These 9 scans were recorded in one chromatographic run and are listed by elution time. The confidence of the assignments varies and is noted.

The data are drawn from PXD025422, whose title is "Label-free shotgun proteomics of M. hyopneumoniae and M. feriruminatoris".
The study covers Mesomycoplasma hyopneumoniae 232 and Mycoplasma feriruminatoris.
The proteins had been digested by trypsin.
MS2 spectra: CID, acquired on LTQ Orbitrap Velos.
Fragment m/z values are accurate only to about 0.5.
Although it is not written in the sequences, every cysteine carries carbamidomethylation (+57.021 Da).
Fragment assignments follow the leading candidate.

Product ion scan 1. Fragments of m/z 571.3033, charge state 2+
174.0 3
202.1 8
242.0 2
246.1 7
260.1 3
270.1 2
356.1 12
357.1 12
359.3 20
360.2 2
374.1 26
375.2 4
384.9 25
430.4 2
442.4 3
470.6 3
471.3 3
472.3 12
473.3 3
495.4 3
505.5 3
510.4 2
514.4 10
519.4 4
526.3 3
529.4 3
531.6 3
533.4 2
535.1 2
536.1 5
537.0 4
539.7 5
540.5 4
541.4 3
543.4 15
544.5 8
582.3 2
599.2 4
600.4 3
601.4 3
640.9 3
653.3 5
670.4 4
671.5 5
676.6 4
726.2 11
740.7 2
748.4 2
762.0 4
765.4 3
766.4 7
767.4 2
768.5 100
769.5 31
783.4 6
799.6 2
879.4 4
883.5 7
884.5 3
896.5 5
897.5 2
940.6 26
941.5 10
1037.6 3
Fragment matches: y(7) 768.5 | y(7) 13C 769.5 | b(4) 374.1 | y(9) 940.6 | y(7)^2+ 384.9 | y(3) 359.3 | y(5) 543.4 | y(4) 472.3 | b(4)-NH3 357.1 | b(4)-H2O 356.1 | y(9) 13C 941.5 | y(10)^2+ 514.4 | b(2) 202.1 | y(8) 883.5 | y(2) 246.1 | b(8)-NH3 766.4 | b(8) 783.4 | b(9) 896.5 | y(6) 671.5 | b(7)-NH3 653.3 | b(4) 13C 375.2 | b(9)-NH3 879.4 | b(7) 670.4 | y(8) 13C 884.5 | y(4) 13C 473.3 | b(5) 471.3 | b(8)-H2O 765.4 | y(5)-NH3 526.3 | a(2) 174.0 | y(3) 13C 360.2 | b(9) 13C 897.5 | b(8)-NH3 13C 767.4 | b(3)-NH3 242.0 | b(6)-NH3 582.3
Ranking:
#1 NSGDPQALLAR (confidence 99%)
PTMs: none | Monoisotopic mass: 1140.5887 Da | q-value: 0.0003 | From protein: Serine protease, subtilase family active site (mhp287, Q601B5) | Order not shown by the fragments: A10-R11

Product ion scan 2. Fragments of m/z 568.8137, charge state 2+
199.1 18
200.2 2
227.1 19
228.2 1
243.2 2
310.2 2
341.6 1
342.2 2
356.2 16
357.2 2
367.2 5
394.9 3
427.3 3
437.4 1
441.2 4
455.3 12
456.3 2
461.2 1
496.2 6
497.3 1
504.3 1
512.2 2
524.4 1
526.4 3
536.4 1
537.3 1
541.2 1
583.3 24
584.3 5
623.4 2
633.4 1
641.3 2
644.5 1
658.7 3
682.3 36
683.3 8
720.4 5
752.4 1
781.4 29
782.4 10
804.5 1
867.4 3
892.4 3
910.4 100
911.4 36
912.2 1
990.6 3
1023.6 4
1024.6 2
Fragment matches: y(8) 910.4 | y(8) 13C 911.4 | y(6) 682.3 | y(7) 781.4 | y(5) 583.3 | b(2) 227.1 | a(2) 199.1 | b(3) 356.2 | b(4) 455.3 | y(7) 13C 782.4 | y(6) 13C 683.3 | y(4) 496.2 | y(3) 367.2 | y(5) 13C 584.3 | y(9) 1023.6 | y(8)-H2O 892.4 | a(4) 427.3 | a(5) 526.4 | b(9) 990.6 | y(9)^2+ 512.2 | b(4) 13C 456.3 | y(9) 13C 1024.6 | y(2) 310.2 | b(3) 13C 357.2 | y(4) 13C 497.3
Ranking:
#1 IIEVVSEGYK (confidence 50%)
#2 ILEVVSEGYK (confidence 50%)

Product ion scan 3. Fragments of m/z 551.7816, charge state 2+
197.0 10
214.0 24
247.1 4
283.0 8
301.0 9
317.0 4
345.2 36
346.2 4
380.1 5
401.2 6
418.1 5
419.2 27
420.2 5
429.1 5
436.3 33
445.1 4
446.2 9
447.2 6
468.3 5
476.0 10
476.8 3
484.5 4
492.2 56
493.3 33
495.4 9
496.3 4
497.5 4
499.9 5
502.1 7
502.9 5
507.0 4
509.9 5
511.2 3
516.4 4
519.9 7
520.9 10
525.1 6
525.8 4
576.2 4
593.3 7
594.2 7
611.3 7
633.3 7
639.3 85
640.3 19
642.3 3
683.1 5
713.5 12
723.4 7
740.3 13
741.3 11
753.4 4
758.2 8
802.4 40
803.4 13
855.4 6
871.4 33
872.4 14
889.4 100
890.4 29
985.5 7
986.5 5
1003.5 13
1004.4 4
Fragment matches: y(7) 889.4 | y(5) 639.3 | y(4) 492.2 | y(6) 802.4 | y(3) 345.2 | y(7) 13C 890.4 | b(2) 214.0 | y(5) 13C 640.3 | b(6)-H2O 740.3 | y(8) 1003.5 | y(6) 13C 803.4 | b(2)-NH3 197.0 | b(4)-H2O 446.2 | b(3) 301.0 | b(6) 758.2 | b(3)-H2O 283.0 | b(5)-NH3 594.2 | b(5) 611.3 | y(8)-H2O 985.5 | b(7) 855.4 | y(8) 13C 1004.4
Ranking:
#1 VNSYFFPTK (confidence 99%)
PTMs: none | Monoisotopic mass: 1101.5495 Da | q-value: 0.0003 | From protein: Protein p102 (P102, Q601M0) | Order not shown by the fragments: T8-K9

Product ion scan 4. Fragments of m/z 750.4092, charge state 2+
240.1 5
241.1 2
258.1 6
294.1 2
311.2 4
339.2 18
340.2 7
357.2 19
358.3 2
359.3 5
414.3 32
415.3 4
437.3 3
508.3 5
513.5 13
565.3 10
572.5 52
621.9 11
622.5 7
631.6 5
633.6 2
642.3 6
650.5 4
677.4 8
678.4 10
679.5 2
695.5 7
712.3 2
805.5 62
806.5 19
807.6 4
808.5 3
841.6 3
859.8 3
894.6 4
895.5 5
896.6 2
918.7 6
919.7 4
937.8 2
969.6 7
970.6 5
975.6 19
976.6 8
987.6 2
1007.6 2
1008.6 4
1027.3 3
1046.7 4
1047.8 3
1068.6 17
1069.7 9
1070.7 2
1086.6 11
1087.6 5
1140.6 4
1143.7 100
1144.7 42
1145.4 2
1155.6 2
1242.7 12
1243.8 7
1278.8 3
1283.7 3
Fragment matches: y(11) 1143.7 | y(7) 805.5 | y(11)^2+ 572.5 | y(11) 13C 1144.7 | y(4) 414.3 | y(7) 13C 806.5 | y(9) 975.6 | b(3) 357.2 | b(3)-H2O 339.2 | b(10)-H2O 1068.6 | y(5) 513.5 | y(12) 1242.7 | b(10) 1086.6 | y(12)^2+ 621.9 | b(7)-NH3 678.4 | b(6)-NH3 565.3 | b(10)-H2O 13C 1069.7 | b(7)-H2O 677.4 | y(9) 13C 976.6 | b(9)-H2O 969.6 | b(7) 695.5 | y(12) 13C 1243.8 | y(8) 918.7 | y(6) 642.3 | b(2) 258.1 | b(2)-H2O 240.1 | b(5)-NH3 508.3 | b(10) 13C 1087.6 | y(8) 13C 919.7 | y(4) 13C 415.3 | y(10) 1046.7 | b(12)-H2O 1278.8 | b(8)-NH3 841.6 | b(4)-NH3 437.3 | y(10) 13C 1047.8 | b(3) 13C 358.3 | b(9) 987.6 | b(7)-NH3 13C 679.5
Ranking:
#1 QEVPAGIYEVPIGK (confidence 99%)
PTMs: none | Monoisotopic mass: 1498.8031 Da | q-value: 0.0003 | From protein: Pyruvate dehydrogenase (Lipoamide) e1-beta chain (pdhB, Q601D8) | Order not shown by the fragments: Q1-E2, P11-K14

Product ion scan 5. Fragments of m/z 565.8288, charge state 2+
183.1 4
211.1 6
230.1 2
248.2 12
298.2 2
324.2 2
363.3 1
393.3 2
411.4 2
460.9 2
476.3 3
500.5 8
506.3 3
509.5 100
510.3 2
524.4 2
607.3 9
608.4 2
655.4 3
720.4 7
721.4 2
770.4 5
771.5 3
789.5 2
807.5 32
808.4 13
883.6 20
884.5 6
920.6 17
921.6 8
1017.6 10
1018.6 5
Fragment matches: y(9)^2+ 509.5 | y(7) 807.5 | b(8) 883.6 | y(8) 920.6 | y(7) 13C 808.4 | y(2) 248.2 | y(9) 1017.6 | y(5) 607.3 | y(8) 13C 921.6 | y(6) 720.4 | b(8) 13C 884.5 | b(2) 211.1 | y(9) 13C 1018.6 | a(2) 183.1 | b(6) 655.4 | y(4) 476.3 | b(5)-H2O 506.3 | b(4) 411.4 | y(6) 13C 721.4 | b(5) 524.4 | y(5) 13C 608.4 | b(3) 324.2 | y(7)-H2O 789.5 | b(4)-H2O 393.3 | y(3) 363.3
Ranking:
#1 IPISIMLDTK (confidence 99%)
PTMs: none | Monoisotopic mass: 1129.6417 Da | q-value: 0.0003 | From protein: Pyruvate kinase (pyk, Q601E7) | Order not shown by the fragments: T9-K10

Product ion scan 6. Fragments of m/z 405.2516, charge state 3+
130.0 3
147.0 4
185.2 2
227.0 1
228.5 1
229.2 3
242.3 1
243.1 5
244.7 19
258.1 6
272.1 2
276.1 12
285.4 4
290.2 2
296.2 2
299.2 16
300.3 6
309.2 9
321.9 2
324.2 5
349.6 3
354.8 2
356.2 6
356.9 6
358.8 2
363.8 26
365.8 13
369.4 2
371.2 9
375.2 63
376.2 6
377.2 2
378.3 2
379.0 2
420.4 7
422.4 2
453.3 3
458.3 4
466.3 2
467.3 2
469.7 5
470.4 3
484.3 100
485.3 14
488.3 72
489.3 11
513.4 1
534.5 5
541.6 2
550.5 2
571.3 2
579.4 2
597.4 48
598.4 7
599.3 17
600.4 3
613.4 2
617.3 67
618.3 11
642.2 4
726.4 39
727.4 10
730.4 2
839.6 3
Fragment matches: b(4) 484.3 | y(4) 488.3 | y(5) 617.3 | y(3) 375.2 | b(5) 597.4 | b(6) 726.4 | b(6)^2+ 363.8 | y(4)^2+ 244.7 | y(5)-H2O 599.3 | b(5)^2+ 299.2 | b(4) 13C 485.3 | y(6)^2+ 365.8 | y(2) 276.1 | y(5) 13C 618.3 | y(4) 13C 489.3 | b(6) 13C 727.4 | b(3) 371.2 | y(5)^2+ 309.2 | b(5) 13C 598.4 | b(7)^2+ 420.4 | y(2)-H2O 258.1 | y(3) 13C 376.2 | b(8)^2+ 469.7 | y(1) 147.0 | b(7) 839.6 | y(5)-H2O 13C 600.4 | y(6) 730.4 | b(4)-H2O 466.3
Ranking:
#1 KLEILEIVEK (confidence 99%)
PTMs: none | Monoisotopic mass: 1212.7329 Da | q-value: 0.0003 | From protein: Xaa-pro aminopeptidase (pepP, Q5ZZM7) | Order not shown by the fragments: K1-E3

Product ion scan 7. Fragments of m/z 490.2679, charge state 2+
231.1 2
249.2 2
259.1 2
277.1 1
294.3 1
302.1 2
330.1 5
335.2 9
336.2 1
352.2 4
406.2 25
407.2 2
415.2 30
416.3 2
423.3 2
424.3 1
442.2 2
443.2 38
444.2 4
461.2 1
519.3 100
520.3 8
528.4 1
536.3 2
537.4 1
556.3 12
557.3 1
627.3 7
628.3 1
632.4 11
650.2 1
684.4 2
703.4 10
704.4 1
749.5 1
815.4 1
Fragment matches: y(5) 519.3 | b(4)-H2O 443.2 | y(4) 406.2 | b(5)-H2O 556.3 | y(6) 632.4 | y(7) 703.4 | y(3) 335.2 | y(5) 13C 520.3 | b(6)-H2O 627.3 | b(3)-H2O 330.1 | y(7)^2+ 352.2 | b(7)-H2O 684.4 | b(2)-H2O 259.1 | a(2) 249.2 | y(4) 13C 407.2 | b(5)-H2O 13C 557.3 | y(7) 13C 704.4 | b(6)-H2O 13C 628.3
Ranking:
#1 EFAILAGMK (confidence 99%)
PTMs: none | Monoisotopic mass: 978.5208 Da | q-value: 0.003 | From protein: nicotinate phosphoribosyltransferase (mhp408, Q600P7) | Order not shown by the fragments: E1-F2, G7-K9

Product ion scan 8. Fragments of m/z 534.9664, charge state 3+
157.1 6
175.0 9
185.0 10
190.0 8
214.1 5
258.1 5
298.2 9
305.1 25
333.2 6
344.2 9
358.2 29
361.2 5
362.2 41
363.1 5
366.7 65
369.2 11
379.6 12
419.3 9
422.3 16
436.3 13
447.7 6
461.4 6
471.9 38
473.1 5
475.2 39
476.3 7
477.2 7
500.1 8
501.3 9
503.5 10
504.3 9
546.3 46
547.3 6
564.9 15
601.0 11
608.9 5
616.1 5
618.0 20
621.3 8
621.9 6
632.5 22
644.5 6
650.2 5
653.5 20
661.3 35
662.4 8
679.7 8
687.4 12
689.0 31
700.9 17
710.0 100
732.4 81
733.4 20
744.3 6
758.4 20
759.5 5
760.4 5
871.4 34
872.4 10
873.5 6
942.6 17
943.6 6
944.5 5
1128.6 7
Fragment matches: y(13)^2+ 710.0 | y(7) 732.4 | y(7)^2+ 366.7 | y(6) 546.3 | y(4) 362.2 | y(5) 475.2 | y(9)^2+ 471.9 | b(6) 661.3 | b(8) 871.4 | y(7)-NH3^2+ or y(7)-H2O^2+ 358.2 | y(3) 305.1 | b(7) 758.4 | y(11)^2+ 618.0 | y(12)^2+ 653.5 | y(7) 13C 733.4 | y(9) 942.6 | b(10)^2+ 564.9 | b(8)^2+ 436.3 | b(7)^2+ 379.6 | b(4) 369.2 | b(2) or b(4)^2+ 185.0 | b(8) 13C 872.4 | b(3) 298.2 | y(4)-H2O 344.2 | b(11)^2+ 621.3 | b(6) 13C 662.4 | b(10) 1128.6 | y(5) 13C 476.3 | y(9) 13C 943.6 | a(2) 157.1 | y(6) 13C 547.3 | y(4) 13C 363.1 | b(7) 13C 759.5 | y(11)-H2O^2+ 608.9
Ranking:
#1 AIIAYEPIWAIGTGK (confidence 99%)
PTMs: none | Monoisotopic mass: 1601.8817 Da | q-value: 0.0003 | Order not shown by the fragments: A1-I2, Y5-E6, T13-K15

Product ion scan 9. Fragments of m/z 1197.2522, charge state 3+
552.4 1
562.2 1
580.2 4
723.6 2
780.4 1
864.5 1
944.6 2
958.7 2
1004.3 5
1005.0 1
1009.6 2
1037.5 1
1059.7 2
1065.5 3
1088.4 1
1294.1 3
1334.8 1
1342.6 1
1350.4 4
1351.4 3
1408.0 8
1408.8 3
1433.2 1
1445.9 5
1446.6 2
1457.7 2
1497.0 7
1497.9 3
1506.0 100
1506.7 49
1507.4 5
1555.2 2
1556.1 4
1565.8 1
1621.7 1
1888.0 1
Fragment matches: y(27)^2+ 1506.0 | y(25)^2+ 1408.0 | y(27)-H2O^2+ 1497.0 | y(13) 1445.9 | y(24)^2+ 1350.4 | b(5) 580.2 | y(23)^2+ 1294.1 | y(19)^2+ 1065.5 | y(17)^2+ 944.6 | y(13)^2+ 723.6 | y(28)^2+ 1555.2 | y(26)^2+ 1457.7 | y(8) 958.7 | y(17) 1888.0
Ranking:
#1 FSDMVPVDLENNVLETNLNPSSDTPTHSLIYK (confidence 90%)
PTMs: none | Monoisotopic mass: 3588.7294 Da | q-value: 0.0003 | From protein: L-ribulose-5-phosphate 4-epimerase (araD, Q600L6) | Order not shown by the fragments: F1-M4, E10-V13, L14-E15, T16-N19, P20-T24, P25-K32